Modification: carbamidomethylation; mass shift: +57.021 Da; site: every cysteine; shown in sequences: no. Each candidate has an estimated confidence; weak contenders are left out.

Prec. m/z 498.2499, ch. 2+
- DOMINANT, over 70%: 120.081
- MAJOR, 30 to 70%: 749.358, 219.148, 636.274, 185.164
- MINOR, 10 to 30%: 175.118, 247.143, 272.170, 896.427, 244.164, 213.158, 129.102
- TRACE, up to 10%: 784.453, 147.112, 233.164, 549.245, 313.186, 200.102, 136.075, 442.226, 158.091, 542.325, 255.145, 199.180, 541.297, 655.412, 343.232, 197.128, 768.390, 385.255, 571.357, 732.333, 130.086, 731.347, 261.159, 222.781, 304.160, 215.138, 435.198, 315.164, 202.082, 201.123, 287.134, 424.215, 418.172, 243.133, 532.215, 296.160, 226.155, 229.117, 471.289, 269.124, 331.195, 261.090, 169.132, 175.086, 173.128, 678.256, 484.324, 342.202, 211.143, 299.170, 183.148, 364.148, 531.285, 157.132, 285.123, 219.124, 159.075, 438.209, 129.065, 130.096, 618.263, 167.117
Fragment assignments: 120.081 = immonium F; 158.091 = y1-NH3; 173.128 = internal LS-CO; 175.118 = y1; 201.123 = internal LS; 202.082 = internal SN; 219.148 = a2; 233.164 = internal FL-CO; 247.143 = b2; 261.090 = internal ME; 261.159 = internal FL; 287.134 = y2-NH3; 304.160 = y2; 315.164 = internal LSN; 418.172 = y3-NH3; 435.198 = y3; 532.215 = y4-NH3; 549.245 = y4; 618.263 = y5-H2O; 636.274 = y5; 731.347 = y6-H2O; 732.333 = y6-NH3; 749.358 = y6; 896.427 = y7
Putative peptide: VFLSNMER
Confidence: confident, 99%
Modified residues: none; Formula: C43H70N12O13S; Calculated monoisotopic mass: 994.4906 Da; Precursor error: -5.4 ppm; Matched intensity: 64%; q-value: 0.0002; From protein: Inositol monophosphatase 2 (Impa2, Q91UZ5)
Further peaks fit a co-eluting peptide: LVEIAQVPK (2+, m/z 498.81): 147.112 = y1; 213.158 = b2; 244.164 = y2; 342.202 = b3; 343.232 = y3; 471.289 = y4; 542.325 = y5; 655.412 = y6; 784.453 = y7

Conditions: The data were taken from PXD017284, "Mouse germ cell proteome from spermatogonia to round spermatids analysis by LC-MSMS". Biological source: Mus musculus. Enzyme: trypsin. These are HCD spectra acquired on Q Exactive HF.